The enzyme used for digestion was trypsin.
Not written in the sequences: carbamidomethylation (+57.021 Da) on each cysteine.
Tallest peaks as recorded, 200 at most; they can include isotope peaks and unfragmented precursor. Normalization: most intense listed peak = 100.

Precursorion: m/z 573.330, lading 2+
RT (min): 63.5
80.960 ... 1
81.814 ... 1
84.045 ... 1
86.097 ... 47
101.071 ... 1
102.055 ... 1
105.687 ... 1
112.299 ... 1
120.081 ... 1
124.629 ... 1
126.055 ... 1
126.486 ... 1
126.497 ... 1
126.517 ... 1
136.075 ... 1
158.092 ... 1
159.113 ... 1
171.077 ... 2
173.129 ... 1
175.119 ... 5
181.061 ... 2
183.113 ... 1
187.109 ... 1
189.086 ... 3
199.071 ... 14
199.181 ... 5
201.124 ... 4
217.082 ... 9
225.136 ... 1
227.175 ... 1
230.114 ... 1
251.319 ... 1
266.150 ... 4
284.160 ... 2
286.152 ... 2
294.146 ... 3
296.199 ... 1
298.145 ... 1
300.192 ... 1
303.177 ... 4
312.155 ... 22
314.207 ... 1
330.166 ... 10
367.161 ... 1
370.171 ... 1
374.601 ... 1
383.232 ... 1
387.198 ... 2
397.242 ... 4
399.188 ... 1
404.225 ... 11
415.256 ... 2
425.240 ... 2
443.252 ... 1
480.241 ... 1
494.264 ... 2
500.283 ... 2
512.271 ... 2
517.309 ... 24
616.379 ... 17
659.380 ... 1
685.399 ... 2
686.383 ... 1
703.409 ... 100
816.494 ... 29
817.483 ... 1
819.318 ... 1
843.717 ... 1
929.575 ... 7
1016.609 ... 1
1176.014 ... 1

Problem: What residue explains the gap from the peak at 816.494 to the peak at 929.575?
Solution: The interval measures 113.081 and matches leucine or isoleucine (L/I), residue mass 113.084.

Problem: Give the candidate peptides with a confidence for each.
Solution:
  ESLISVLTQR (very high, 99%)

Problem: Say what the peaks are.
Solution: 84.045 E-H2O immonium, 86.097 L/I immonium, 101.071 Q immonium, 102.055 a1, 158.092 y1-NH3, 159.113 internal SV-CO, 173.129 internal SL-CO, 175.119 y1, 183.113 internal SL-H2O, 187.109 internal SV, 189.086 a2, 199.071 b2-H2O, 199.181 internal LI-CO, 201.124 internal SL, 217.082 b2, 227.175 internal LI, 230.114 internal TQ, 286.152 y2-NH3, 296.199 internal SLI-H2O, 300.192 internal ISV, 303.177 y2, 312.155 b3-H2O, 314.207 internal SLI, 330.166 b3, 387.198 y3-NH3, 404.225 y3, 415.256 a4, 425.240 b4-H2O, 443.252 b4, 500.283 y4-NH3, 512.271 b5-H2O, 517.309 y4, 616.379 y5, 685.399 y6-H2O, 686.383 y6-NH3, 703.409 y6, 816.494 y7, 929.575 y8, 1016.609 y9

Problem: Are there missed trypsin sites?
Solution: It has none.

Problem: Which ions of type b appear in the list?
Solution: b2, b3 and b4.

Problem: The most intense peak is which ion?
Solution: The peak at m/z 703.409 is y6: the last 6 residues (SVLTQR), charge 1+.

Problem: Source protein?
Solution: Fumarate reductase (SMACR_07424, A0A8S8ZMB7), residues 152 to 161.